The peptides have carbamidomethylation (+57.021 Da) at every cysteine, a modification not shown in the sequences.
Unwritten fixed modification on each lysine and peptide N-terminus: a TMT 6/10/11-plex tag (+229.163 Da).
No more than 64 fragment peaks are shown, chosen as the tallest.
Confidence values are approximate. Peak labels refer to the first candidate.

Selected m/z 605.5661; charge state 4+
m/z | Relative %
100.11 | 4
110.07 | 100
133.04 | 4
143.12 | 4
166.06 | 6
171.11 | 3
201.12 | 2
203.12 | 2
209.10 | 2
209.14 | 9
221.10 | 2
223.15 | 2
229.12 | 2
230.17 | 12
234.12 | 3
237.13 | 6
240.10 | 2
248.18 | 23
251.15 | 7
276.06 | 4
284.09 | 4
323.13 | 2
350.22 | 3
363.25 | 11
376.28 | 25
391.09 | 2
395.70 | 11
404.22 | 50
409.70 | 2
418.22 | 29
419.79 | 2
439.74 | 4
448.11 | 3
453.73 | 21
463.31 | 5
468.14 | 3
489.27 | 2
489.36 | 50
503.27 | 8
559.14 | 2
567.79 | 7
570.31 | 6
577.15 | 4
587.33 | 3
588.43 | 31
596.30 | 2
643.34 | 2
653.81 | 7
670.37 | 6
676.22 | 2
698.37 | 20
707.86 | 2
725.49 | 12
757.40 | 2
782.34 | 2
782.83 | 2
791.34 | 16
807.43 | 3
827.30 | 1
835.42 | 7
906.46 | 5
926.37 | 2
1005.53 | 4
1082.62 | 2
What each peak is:
| m/z | ion |
|---|---|
| 110.07 | H immonium |
| 489.36 | y2 |
| 588.43 | y3 |
| 418.22 | b5^2 |
| 376.28 | y1 |
| 453.73 | b6^2 |
| 698.37 | b4 |
| 791.34 | b12^2 |
| 725.49 | y4 |
| 230.17 | intact tag |
| 363.25 | y4^2 |
| 209.14 | int(HV-28) |
| 503.27 | b7^2 |
| 567.79 | b8^2 |
| 251.15 | int(IH) |
| 835.42 | b5 |
| 653.81 | b10^2 |
| 570.31 | b3-17 |
| 237.13 | int(HV) |
| 670.37 | a4 |
| 906.46 | b6 |
| 276.06 | int(DC) |
| 143.12 | int(AV-28) |
| 1005.53 | b7 |
| 133.04 | C(cam) immonium |
| 807.43 | a5 |
| 587.33 | b3 |
| 448.11 | int(GDCD) |
| 350.22 | int(IHV) |
| 171.11 | int(AV) |
| 596.30 | b9^2 |
| 419.79 | y5^2 |
| 409.70 | b5-17^2 |
| 757.40 | y11^2 |
| 643.34 | y9^2 |
| 209.10 | int(HA) |
| 229.12 | int(VE) |
| 782.83 | b12-17^2 |
| 201.12 | int(VE-28) |
| 223.15 | int(IH-28) |
| 782.34 | b12-18^2 |
| 707.86 | y10^2 |
| 391.09 | int(DCD) |
Leading candidate: QQTQ[Ammonia-loss]HAVEGDCDIHVLK (low, 55%) or Q[Ammonia-loss]QTQHAVEGDCDIHVLK (very low, 10%) or QQ[Ammonia-loss]TQHAVEGDCDIHVLK (very low, 10%)
The peaks do not settle the modification site.
Neutral mass: 2418.235 Da

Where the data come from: Sample: Mus musculus. The sample: material: primary lung fibroblasts; tmt channels: control, hypoosmotic, hyperosmotic, low temperature, high temperature (duplicates) mixed in one run. Proteolysis: trypsin. Instrument: Q Exactive (fragmentation by HCD).